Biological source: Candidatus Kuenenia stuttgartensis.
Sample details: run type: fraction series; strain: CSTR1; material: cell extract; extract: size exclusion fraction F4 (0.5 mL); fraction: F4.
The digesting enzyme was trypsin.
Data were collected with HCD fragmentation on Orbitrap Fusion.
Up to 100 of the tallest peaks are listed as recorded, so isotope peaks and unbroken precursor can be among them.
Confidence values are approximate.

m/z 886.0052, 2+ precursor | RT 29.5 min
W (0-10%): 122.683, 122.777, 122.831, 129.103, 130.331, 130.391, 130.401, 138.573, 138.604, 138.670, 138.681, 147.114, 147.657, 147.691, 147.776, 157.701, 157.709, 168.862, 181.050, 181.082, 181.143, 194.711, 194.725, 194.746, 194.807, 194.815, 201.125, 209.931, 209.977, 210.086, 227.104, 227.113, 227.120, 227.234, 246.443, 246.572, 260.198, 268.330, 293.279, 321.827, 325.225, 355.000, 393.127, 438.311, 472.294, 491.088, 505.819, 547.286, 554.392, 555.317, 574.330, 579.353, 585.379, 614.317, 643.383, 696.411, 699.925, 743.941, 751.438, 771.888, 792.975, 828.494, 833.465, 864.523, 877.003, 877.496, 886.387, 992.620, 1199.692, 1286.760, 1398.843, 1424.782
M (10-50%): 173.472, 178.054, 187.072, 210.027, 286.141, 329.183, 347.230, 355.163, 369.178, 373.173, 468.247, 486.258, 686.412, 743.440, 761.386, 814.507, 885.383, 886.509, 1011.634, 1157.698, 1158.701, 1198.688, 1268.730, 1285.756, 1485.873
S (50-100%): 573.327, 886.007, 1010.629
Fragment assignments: 147.114 y1 +K; 260.198 y2 +L; 347.230 y3 +S; 573.327 y5 +PE; 686.412 y6 +I; 814.507 y7 +K; 1010.629 y9 +PV; 505.819 y9^2; 1157.698 y10 +F; 579.353 y10^2; 1285.756 y11 +Q; 643.383 y11^2; 1398.843 y12 +L; 699.925 y12^2; 1485.873 y13 +S; 743.440 y13^2; 792.975 y14^2 +V; 828.494 y15^2 +A; 187.072 b2 +DA; 286.141 b3 +V; 373.173 b4 +S; 486.258 b5 +L; 614.317 b6 +Q; 761.386 b7 +F; 1198.688 b11; 1424.782 b13 +PE; 129.103 y1-H2O; 555.317 y5-H2O; 992.620 y9-H2O; 1268.730 y11-NH3; 355.163 b4-H2O; 468.247 b5-H2O; 877.003 parent-H2O^2; 886.007 parent^2; 201.125 internal SL; 227.104 internal PE; 325.225 internal PVK; 329.183 internal SLQ; 438.311 internal PVKI; 472.294 internal FPVK; 574.330 y5 iso1; 743.941 y13^2 iso1; 886.509 parent^2 iso1; 1011.634 y9 iso1; 1158.701 y10 iso1; 1199.692 b11 iso1; 1286.760 y11 iso1
Candidate: DAVSLQFPVKIPESLK
Confidence: very strong
Modified residues: none | Elemental formula: C82H135N19O24 | Mass error: +1.8 ppm | Precursor neutral mass: 1769.996 Da